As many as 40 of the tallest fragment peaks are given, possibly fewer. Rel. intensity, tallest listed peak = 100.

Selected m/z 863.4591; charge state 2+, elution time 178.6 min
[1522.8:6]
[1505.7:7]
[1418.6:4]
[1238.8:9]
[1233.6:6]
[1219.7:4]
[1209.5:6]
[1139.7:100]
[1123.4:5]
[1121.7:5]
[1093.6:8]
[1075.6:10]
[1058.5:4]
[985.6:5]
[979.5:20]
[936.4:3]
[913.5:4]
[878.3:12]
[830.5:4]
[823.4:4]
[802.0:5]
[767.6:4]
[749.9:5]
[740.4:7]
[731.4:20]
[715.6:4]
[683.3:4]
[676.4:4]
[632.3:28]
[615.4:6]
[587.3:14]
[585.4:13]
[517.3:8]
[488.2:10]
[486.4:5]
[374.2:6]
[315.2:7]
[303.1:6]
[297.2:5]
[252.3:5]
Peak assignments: 303.1 is b2+, 374.2 is b3+, 488.2 is b4+, 517.3 is y5+, 587.3 is b5+, 767.6 is y7+, 985.6 is y9+, 1121.7 is y11-H2O+, 1139.7 is y11+, 1209.5 is b11+, 1238.8 is y12+, 1505.7 is b14-NH3+, 1522.8 is b14+
Suggested sequence: [+42.0106]-MEANVPGAFLHSLIGK
ID confidence: secure, 99%
Mods: acetylation on the N-terminus
Chemical formula: C78H124N20O22S
Calculated mass: 1724.8920 Da
Precursor error: +6.8 ppm
Share of listed intensity explained: 48%
Backbone bonds with an ion: 8 of 15
Measured neutral mass: 1724.904 Da

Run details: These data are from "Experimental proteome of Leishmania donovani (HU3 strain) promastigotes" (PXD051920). The material is from Leishmania donovani. Conditions of this sample: strain: HU3; material: promastigote cells; time: mid-logarithmic growth phase; medium: RPMI with 10% fetal bovine serum and hemin. Digested with trypsin. MS/MS acquired on LTQ Orbitrap Velos. Fragment masses are of low resolution, good to about 0.5 m/z.